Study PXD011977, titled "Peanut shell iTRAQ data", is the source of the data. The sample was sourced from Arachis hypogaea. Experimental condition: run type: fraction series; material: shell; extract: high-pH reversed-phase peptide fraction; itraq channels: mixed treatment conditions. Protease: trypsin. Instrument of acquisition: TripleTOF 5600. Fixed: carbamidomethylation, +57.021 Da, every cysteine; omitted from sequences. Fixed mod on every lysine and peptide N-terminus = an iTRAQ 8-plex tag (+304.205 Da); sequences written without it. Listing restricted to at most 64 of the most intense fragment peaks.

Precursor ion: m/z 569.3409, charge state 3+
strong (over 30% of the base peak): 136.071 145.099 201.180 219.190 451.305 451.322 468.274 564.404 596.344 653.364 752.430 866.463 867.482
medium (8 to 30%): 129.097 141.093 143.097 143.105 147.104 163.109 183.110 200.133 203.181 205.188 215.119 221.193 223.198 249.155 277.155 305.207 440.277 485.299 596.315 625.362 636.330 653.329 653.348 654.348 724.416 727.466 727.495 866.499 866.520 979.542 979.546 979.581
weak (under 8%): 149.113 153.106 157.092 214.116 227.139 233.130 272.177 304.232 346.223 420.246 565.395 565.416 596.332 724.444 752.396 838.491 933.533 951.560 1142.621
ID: YQGVNLYLK, probability 99%
Error: -0.9 ppm
Intensity explained: 30%
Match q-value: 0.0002
Precursor neutral mass: 1705.001 Da
Order not shown by the fragments: none
Identified fragments: b1+ = 468.274; y1+ = 451.322; y2+ = 564.404; b5+ = 866.463; b4+ = 752.430; a1+ = 440.277; b6+ = 979.546; y3+ = 727.466; b3+ = 653.348; b3-NH3+ = 636.330; a3+ = 625.362; b2+ = 596.332; a6+ = 951.560; b7+ = 1142.621